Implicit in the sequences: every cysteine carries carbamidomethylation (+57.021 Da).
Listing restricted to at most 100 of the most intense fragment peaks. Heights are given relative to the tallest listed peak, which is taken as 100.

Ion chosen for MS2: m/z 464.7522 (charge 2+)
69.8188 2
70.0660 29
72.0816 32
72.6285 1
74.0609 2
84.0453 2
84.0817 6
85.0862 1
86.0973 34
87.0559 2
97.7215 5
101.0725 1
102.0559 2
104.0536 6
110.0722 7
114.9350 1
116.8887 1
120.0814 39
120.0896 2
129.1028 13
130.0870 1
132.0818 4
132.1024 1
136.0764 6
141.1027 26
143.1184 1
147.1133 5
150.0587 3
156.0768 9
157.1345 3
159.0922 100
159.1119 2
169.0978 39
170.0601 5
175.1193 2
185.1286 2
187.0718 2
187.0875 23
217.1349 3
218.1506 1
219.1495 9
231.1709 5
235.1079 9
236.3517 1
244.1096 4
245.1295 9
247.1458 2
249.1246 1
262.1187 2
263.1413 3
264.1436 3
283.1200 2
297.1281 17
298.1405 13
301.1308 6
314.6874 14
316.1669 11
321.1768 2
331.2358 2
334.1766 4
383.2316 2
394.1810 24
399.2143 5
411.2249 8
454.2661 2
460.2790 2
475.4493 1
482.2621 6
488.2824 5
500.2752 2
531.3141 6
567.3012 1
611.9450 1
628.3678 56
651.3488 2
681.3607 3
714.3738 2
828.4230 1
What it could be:
  GGWPAELAK (prob. 99%)
Mods: none
Theoretical neutral mass: 927.4814 Da
Precursor mass error: +9.1 ppm
Explained intensity: 47%
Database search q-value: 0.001
Organism: Nematostella vectensis
Ions assigned: Imm-P = 70.0660; Imm-E-18 = 84.0453; Imm-K-17 = 84.0817; Imm-K-17 13C = 85.0862; Imm-L/I = 86.0973; a2 = 87.0559; Imm-E = 102.0559; y1-18 = 129.1028; y1-17 = 130.0870; y1 = 147.1133; Imm-W = 159.0922; y2 = 218.1506; b3-18 = 283.1200; internal-PAE = 298.1405; b3 = 301.1308; y6^2 = 314.6874; y3 = 331.2358; y7-17^2 = 399.2143; internal-PAEL = 411.2249; y4 = 460.2790; internal-PAELA = 482.2621; y5 = 531.3141; y6 = 628.3678

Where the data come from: Taxon: Nematostella vectensis. The sample was digested using trypsin. Acquisition details: instrument Q Exactive, fragmentation HCD.